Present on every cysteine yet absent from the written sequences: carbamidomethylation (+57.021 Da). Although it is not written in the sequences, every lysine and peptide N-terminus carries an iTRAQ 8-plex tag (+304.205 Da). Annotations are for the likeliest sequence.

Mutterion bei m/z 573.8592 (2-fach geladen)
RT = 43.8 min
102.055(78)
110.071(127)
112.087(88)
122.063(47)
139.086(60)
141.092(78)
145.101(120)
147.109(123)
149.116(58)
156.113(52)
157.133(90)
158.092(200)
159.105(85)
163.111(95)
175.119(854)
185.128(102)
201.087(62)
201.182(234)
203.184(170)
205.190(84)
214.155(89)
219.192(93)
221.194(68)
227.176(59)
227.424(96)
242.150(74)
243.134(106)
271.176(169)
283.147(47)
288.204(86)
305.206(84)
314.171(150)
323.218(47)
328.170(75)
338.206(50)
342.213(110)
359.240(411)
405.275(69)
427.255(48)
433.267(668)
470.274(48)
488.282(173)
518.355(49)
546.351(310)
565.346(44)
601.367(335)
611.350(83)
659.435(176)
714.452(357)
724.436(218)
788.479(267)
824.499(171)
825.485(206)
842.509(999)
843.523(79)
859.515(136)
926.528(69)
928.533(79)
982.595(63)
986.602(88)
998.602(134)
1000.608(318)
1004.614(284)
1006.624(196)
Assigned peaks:
mz,ion
175.119,y1 +R
288.204,y2 +L
359.240,y3 +A
488.282,y4 +E
601.367,y5 +L
714.452,y6 +I
433.267,b1 +Q
546.351,b2 +I
659.435,b3 +L
788.479,b4 +E
859.515,b5 +A
158.092,y1-NH3
271.176,y2-NH3
342.213,y3-NH3
470.274,y4-H2O
405.275,a1
518.355,a2
565.346,precursor-NH3²⁺
157.133,int AL-CO
185.128,int AL
201.087,int EA
227.176,int IL
243.134,int LE
314.171,int LEA
427.255,int ILEA
102.055,imm(E)
112.087,imm(R-NH3)
Proposed peptide: QILEALR (fairly confident, 95%)
Mods: only the fixed ones
Theoretical neutral mass: 1145.7075 Da
Intensity explained: 51%
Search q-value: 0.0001

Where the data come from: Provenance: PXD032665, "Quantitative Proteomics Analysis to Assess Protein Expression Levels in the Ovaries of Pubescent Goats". This sample is of Capra hircus origin. The sample: strain: Anhui white goat; material: ovary; itraq mix: prepubertal and pubertal ovaries. The protein sample was treated with trypsin for digestion. Source instrument: Q Exactive HF.